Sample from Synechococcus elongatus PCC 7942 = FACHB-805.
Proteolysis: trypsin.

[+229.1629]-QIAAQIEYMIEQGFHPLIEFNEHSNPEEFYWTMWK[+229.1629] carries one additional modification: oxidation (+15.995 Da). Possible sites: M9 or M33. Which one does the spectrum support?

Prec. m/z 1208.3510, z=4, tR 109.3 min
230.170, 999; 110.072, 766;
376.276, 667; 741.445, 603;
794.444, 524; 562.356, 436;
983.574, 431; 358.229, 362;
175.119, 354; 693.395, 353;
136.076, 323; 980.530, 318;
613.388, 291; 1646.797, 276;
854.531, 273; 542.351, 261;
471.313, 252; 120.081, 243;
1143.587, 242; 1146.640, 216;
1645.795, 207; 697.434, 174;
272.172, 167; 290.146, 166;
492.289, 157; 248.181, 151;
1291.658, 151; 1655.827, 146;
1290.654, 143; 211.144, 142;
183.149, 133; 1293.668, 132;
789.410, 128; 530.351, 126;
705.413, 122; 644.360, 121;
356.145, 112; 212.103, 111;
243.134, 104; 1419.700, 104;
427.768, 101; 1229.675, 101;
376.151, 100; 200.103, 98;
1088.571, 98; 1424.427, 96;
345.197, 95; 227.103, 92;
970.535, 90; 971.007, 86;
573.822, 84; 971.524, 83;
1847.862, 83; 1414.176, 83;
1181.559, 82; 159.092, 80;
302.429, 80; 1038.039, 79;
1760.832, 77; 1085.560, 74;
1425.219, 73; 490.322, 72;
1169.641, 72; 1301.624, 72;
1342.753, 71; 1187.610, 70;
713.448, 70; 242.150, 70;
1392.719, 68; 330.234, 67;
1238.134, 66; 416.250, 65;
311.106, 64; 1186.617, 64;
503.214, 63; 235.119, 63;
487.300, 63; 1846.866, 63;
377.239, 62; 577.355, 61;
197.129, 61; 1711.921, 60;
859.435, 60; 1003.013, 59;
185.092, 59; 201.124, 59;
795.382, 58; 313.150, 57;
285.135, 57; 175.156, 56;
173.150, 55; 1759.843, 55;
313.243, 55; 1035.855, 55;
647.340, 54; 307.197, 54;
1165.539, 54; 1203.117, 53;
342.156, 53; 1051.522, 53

Modified at M9: [+229.1629]-QIAAQIEYM[+15.9949]IEQGFHPLIEFNEHSNPEEFYWTMWK[+229.1629]. y3 at 693.395, y4 at 794.444 and y5 at 980.530 can be explained by M9 but not by M33.

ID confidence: fairly high, 90%
Assigned peaks: tag ion (230.17) | imm(H) (110.07) | y1 (376.28) | b5 (741.45) | y4 (794.44) | y2 (562.36) | b7 (983.57) | b1 (358.23) | y3 (693.40) | imm(Y) (136.08) | y5 (980.53) | b4 (613.39) | y10 M+1 (1646.80) | b6 (854.53) | b3 (542.35) | b2 (471.31) | imm(F) (120.08) | y6 (1143.59) | b8 (1146.64) | y10 (1645.80) | y7 M+1 (1291.66) | y7 (1290.65) | int(PL) (211.14) | int(PL-CO) (183.15) | b9 (1293.67) | int(PEE) (356.15) | int(NP) (212.10) | int(IE) (243.13) | y8 (1419.70) | b9-CH4SO (1229.68) | int(AQ) (200.10) | int(PE) (227.10) | y12 M+1 (1847.86) | imm(W) (159.09) | y26-NH3++ (1760.83) | b10-CH4SO (1342.75) | a5 (713.45) | int(QI) (242.15) | a1 (330.23) | int(YM[+15.9949]) (311.11) | int(PEEF) (503.21) | int(HP) (235.12) | y12 (1846.87) | b15++ (1003.01) | int(FH) (285.14) | y11 (1759.84) | int(GFH) (342.16)